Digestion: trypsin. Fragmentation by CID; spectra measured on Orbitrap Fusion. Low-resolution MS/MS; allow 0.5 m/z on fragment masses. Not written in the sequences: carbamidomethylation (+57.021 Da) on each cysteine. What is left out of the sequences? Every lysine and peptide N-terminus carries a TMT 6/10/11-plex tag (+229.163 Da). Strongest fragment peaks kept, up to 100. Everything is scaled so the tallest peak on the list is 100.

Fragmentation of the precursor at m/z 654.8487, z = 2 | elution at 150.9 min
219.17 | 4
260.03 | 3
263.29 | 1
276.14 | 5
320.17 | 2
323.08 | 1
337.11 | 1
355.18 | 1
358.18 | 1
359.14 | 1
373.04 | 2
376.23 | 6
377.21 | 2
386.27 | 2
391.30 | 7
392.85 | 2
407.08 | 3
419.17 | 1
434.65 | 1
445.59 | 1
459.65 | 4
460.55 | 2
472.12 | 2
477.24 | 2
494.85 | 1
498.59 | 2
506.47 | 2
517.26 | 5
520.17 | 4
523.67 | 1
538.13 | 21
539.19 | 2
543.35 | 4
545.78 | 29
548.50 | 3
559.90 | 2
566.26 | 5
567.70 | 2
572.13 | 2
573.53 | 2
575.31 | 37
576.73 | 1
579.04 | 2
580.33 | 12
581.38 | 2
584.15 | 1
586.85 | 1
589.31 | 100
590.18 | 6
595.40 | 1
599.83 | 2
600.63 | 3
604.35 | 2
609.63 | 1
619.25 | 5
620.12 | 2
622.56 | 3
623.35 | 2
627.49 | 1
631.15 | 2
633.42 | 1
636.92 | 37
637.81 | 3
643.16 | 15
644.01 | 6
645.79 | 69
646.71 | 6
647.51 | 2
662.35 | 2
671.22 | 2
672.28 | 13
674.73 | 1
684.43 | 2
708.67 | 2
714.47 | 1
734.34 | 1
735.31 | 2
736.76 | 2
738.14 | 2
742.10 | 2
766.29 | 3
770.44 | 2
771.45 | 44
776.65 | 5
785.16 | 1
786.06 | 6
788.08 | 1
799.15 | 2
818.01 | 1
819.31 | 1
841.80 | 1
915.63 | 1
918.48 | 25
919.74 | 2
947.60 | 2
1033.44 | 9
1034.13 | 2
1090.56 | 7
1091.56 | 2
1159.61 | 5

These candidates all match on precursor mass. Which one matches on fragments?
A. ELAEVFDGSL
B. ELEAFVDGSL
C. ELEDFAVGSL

A - ELAEVFDGSL. Number of matched b and y ions: 14 for A, 12 for B and 7 for C.

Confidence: confident
Peak labels:
  219.17 y2
  276.14 y3
  391.30 y4
  538.13 y5
  636.92 y6
  766.29 y7
  543.35 b3
  672.28 b4
  771.45 b5
  918.48 b6
  1033.44 b7
  1090.56 b8
  520.17 y5-H2O
  619.25 y6-H2O
  1159.61 b9-H2O
  645.79 p-H2O 2+
  539.19 y5 13C
  620.12 y6-H2O 13C
  637.81 y6 13C
  1091.56 b8 13C